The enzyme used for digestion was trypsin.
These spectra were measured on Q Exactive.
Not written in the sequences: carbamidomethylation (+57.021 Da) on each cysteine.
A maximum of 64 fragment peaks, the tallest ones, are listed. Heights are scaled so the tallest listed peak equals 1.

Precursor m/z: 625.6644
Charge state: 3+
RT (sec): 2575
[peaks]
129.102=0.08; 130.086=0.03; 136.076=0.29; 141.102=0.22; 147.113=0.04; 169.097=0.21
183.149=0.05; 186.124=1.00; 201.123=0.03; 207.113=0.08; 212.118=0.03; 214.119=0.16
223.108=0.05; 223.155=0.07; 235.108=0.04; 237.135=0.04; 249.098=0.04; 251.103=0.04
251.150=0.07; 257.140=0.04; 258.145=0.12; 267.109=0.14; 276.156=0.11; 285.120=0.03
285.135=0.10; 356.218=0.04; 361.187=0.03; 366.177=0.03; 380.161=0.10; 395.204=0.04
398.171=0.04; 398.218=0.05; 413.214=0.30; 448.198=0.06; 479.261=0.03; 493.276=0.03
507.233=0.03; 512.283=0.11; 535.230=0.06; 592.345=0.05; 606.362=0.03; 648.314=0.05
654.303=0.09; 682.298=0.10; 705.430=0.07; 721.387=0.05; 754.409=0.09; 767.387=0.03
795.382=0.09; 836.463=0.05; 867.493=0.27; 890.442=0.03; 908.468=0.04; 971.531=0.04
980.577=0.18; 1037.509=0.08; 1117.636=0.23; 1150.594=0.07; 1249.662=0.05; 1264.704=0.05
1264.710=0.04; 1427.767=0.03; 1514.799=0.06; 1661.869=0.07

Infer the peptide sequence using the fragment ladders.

The precursor, m/z 625.6644 with charge state 3+, has neutral mass 1873.971 Da.

y-ion series, C-terminus onward, starting at 19.018 (water plus a proton):
y1 147.113: +128.095 = K
y2 276.156: +129.043 = E
y3 413.214: +137.058 = H
y4 512.283: +99.069 = V
y6 754.409: +242.126 = a gap that fits E + L/I, or K + N (order open)
y7 867.493: +113.084 = L/I
y8 980.577: +113.084 = L/I
y9 1117.636: +137.059 = H
y10 1264.704: +147.068 = F
y11 1427.767: +163.063 = Y
y12 1514.799: +87.032 = S
y13 1661.869: +147.070 = F
Beyond the last y ion, up to the whole peptide (MH+): 213.11 = a gap that fits G + R, or N + V (order open)

b ladder from the N-terminus, baseline proton = 1.007:
b2 214.119: +213.112 = a gap that fits G + R, or N + V (order open)
b3 361.187: +147.068 = F

Sequence with mass gaps: [213.112]FSYFHLL[242.126]VHEK. L = Leu or Ile.

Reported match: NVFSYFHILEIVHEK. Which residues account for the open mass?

213.112 = NV (calculated 213.111)
242.126 = EI (calculated 242.127)
Peptide mass: 1873.973 Da (calculated).

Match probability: 99%
Fragment assignments:
y1 147.113
y2 276.156
y3 413.214
y3^2+ 207.113
y4 512.283
y6 754.409
y7 867.493
y8 980.577
y9 1117.636
y10 1264.704
y11 1427.767
y12 1514.799
y13 1661.869
b2 214.119
b3 361.187
y1-H2O 129.102
y1-NH3 130.086
y2-H2O 258.145
y3-H2O 395.204
a2 186.124
internal SY-CO 223.108
internal HI-CO 223.155
internal FS 235.108
internal VH 237.135
internal HE-H2O 249.098
internal SY 251.103
internal HI 251.150
internal FH-CO 257.140
internal HE 267.109
internal FH 285.135
internal ILE 356.218
internal VHE 366.177
internal FSY-H2O 380.161
internal FSY 398.171
internal FHI 398.218
internal YFH 448.198
internal EIVH 479.261
internal HILE 493.276
internal SYFH 535.230
immonium Y 136.076